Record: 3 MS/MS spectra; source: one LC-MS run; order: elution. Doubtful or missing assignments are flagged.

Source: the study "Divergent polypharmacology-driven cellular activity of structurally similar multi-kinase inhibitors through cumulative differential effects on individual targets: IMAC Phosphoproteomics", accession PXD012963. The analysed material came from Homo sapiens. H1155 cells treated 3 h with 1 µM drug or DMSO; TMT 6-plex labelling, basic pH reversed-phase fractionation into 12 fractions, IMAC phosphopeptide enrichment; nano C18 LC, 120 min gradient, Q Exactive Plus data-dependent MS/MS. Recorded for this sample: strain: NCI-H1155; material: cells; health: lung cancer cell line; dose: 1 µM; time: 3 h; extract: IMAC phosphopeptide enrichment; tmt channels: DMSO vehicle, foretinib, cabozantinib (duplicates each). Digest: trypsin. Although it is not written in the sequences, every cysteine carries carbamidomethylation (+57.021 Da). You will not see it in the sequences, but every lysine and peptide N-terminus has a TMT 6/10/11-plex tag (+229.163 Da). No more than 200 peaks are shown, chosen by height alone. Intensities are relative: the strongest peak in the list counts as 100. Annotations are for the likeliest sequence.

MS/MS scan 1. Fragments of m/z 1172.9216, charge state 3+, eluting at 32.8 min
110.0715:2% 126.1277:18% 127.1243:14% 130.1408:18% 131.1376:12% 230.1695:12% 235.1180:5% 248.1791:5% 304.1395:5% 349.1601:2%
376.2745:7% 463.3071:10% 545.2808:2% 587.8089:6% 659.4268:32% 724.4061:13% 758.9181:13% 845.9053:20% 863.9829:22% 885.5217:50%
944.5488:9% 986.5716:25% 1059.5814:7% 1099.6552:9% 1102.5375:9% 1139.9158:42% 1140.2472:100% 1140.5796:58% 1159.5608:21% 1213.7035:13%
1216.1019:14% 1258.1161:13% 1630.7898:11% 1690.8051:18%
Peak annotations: 376.27: y(1) +K; 463.31: y(2) +S; 659.43: y(4) +PV; 885.52: y(6) +PE; 986.57: y(7) +T; 1099.66: y(8) +I; 1213.70: y(9) +N; 724.41: y(11) 2+ +PH; 944.55: b(4); 1059.58: b(5) +D; 587.81: b(6) 2+ +D; 1690.81: b(10); 845.91: b(10) 2+; 758.92: y(12)-H3PO4 2+; 863.98: y(14)-H3PO4 2+; 1102.54: b(15)-H3PO4 2+; 1159.56: b(16)-H3PO4 2+; 1216.10: b(17)-H3PO4 2+; 235.12: int. PH; 349.16: int. PHN; 110.07: imm. H; 230.17: whole tag; 126.13: reporter; 127.12: reporter; 130.14: reporter; 131.14: reporter
Top candidate: NKQDDDLNCEPLS[Phospho]PHNITPEPVSK selected as M+2 (prob. 0.99)
PTMs: phosphorylation on S13; Elemental formula: C139[13C]12H244N36[15N]3O52PS; Calculated monoisotopic mass: 3513.7419 Da; Residues whose order the peaks leave open: N1-D4, L7-E10, P11-S13, P14-H15, P19-E20, P21-V22

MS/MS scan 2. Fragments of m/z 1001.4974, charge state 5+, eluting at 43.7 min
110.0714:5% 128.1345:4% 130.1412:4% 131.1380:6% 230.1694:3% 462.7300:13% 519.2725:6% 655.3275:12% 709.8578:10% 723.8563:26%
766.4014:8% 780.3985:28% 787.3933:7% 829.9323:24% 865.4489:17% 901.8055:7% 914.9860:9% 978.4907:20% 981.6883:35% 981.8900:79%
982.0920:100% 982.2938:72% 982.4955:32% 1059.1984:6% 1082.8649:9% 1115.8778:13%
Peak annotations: 787.39: b(6); 462.73: b(7) 2+ +H; 519.27: b(8) 2+ +I; 655.33: b(11) 2+ +SGQ; 723.86: b(12) 2+ +H; 780.40: b(13) 2+ +L; 829.93: b(14) 2+ +V; 865.45: b(15) 2+ +A; 914.99: b(16) 2+ +V; 110.07: imm. H; 230.17: whole tag; 128.13: reporter; 130.14: reporter; 131.14: reporter
Top candidate: CGSGPVHISGQHLVAVEEDAESEDEEEEDVKLLSIS[Phospho]GKR selected as M+1 (prob. 0.20); or CGSGPVHISGQHLVAVEEDAESEDEEEEDVKLLS[Phospho]ISGKR selected as M+1 (prob. 0.20); or CGSGPVHISGQHLVAVEEDAES[Phospho]EDEEEEDVKLLSISGKR selected as M+1 (prob. 0.20)

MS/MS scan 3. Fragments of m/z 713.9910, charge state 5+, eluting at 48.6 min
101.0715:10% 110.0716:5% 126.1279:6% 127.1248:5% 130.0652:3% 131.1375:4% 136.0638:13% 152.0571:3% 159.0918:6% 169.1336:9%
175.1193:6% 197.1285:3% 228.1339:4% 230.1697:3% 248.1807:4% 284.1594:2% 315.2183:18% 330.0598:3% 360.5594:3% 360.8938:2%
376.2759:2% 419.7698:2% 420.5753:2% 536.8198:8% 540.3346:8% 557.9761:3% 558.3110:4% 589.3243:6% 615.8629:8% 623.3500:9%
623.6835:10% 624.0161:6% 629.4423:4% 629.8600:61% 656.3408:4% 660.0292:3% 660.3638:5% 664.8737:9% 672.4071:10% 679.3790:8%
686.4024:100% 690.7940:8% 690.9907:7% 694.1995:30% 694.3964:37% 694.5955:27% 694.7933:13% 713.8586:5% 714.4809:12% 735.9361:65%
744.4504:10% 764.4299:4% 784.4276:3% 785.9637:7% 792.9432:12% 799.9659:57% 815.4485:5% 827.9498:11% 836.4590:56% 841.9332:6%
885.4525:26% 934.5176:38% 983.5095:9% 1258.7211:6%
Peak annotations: 175.12: y(1) +R; 315.22: y(3) 2+ +PK; 589.32: y(8) 2+; 841.93: y(13) 2+; 885.45: y(14) 2+ +S; 983.51: y(16) 2+ +PV; 419.77: b(5) 2+; 536.82: b(7) 2+ +YA; 1258.72: b(8) +W; 629.86: b(8) 2+; 686.40: b(9) 2+ +I; 735.94: b(10) 2+ +V; 799.97: b(11) 2+ +Q; 540.33: y(8)-H3PO4 2+; 679.38: y(10)-H3PO4 2+; 764.43: y(12)-H3PO4 2+; 792.94: y(13)-H3PO4 2+; 836.46: y(14)-H3PO4 2+; 934.52: y(16)-H3PO4 2+; 169.13: int. PV-CO; 197.13: int. PV; 228.13: int. VQ; 284.16: int. PVS; 101.07: imm. Q; 159.09: imm. W; 230.17: whole tag; 126.13: reporter; 127.12: reporter; 131.14: reporter
Top candidate: LIRPEYAWIVQPVSGAVYDRPGAS[Phospho]PKR selected as M+2 (prob. 0.95)
PTMs: phosphorylation on S24; Elemental formula: C155[13C]8H258N41[15N]2O44P; Calculated monoisotopic mass: 3562.9220 Da; Residues whose order the peaks leave open: L1-E5, Y6-A7, P12-V13, G15-D19, R20-S24, P25-K26